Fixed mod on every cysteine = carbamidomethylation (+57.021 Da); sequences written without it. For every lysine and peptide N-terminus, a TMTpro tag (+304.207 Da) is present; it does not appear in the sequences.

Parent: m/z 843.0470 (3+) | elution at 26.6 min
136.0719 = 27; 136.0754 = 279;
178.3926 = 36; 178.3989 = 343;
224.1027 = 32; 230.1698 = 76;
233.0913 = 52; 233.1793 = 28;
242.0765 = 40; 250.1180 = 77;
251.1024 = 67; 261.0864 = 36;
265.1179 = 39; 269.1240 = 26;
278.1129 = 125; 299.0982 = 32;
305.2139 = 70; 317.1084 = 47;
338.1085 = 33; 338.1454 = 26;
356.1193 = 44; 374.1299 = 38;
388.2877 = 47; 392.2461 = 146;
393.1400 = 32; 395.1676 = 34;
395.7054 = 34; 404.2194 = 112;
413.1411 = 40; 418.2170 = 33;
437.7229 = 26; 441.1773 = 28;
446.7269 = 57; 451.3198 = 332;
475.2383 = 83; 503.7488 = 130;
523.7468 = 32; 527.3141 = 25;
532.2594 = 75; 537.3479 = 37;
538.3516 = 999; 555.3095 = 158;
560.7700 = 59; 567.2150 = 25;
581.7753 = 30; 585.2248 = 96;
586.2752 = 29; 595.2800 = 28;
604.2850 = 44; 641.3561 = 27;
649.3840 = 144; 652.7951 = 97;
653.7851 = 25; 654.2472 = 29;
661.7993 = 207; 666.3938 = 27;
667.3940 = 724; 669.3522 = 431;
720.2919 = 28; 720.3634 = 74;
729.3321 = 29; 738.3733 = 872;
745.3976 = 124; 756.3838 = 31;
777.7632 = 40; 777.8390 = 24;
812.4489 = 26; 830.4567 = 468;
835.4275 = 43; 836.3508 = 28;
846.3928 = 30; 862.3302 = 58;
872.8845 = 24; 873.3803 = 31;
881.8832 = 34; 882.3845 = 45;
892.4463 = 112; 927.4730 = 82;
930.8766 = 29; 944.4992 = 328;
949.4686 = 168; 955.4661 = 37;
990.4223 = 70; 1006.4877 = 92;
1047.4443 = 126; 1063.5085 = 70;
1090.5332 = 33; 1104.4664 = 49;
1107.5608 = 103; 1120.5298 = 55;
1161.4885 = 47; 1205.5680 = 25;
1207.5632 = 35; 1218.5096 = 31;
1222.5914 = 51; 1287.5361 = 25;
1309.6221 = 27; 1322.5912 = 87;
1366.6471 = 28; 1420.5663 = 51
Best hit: SYNS[Phospho]PGGGGGSDYNYESK (confident, 99%)
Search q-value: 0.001
Protein's organism: Homo sapiens
Observed mass: 2526.119 Da
Peptide ends: one end was not made by the enzyme
Order not shown by the fragments: P5-G6
Peak annotations:
m/z 136.0754: imm(Y)
m/z 250.1180: internal YN-28
m/z 269.1240: internal PGGG
m/z 278.1129: internal YN
m/z 305.2139: whole tag
m/z 317.1084: internal GGSD
m/z 392.2461: b1
m/z 393.1400: internal DYN
m/z 441.1773: internal YNY
m/z 451.3198: y1
m/z 527.3141: a2
m/z 538.3516: y2
m/z 555.3095: b2
m/z 641.3561: a3
m/z 649.3840: y3-18
m/z 667.3940: y3
m/z 669.3522: b3
m/z 738.3733: b4-98
m/z 812.4489: y4-18
m/z 830.4567: y4
m/z 835.4275: b5-98
m/z 836.3508: b4
m/z 846.3928: y14^2
m/z 892.4463: b6-98
m/z 927.4730: y5-17
m/z 944.4992: y5
m/z 949.4686: b7-98
m/z 990.4223: b6
m/z 1006.4877: b8-98
m/z 1047.4443: b7
m/z 1063.5085: b9-98
m/z 1090.5332: y6-17
m/z 1104.4664: b8
m/z 1107.5608: y6
m/z 1120.5298: b10-98
m/z 1161.4885: b9
m/z 1205.5680: y7-17
m/z 1207.5632: b11-98
m/z 1218.5096: b10
m/z 1222.5914: y7
m/z 1287.5361: b11-18
m/z 1309.6221: y8
m/z 1322.5912: b12-98
m/z 1366.6471: y9
m/z 1420.5663: b12

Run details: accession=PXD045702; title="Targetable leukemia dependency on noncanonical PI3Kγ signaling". The analysed material came from Homo sapiens. Urea lysis, reduction/alkylation, LysC/trypsin digestion, TMTpro-18plex labelling, Fe-NTA phosphopeptide enrichment (mini-phos), StageTip desalting; nanoLC on Accucore C18 column, Orbitrap Fusion Lumos with FAIMSpro, high-resolution MS2. Conditions of this sample: extract: phosphopeptide enrichment (Fe-NTA). Protease used: trypsin. Fragment spectra were generated by HCD and measured on Orbitrap Fusion Lumos.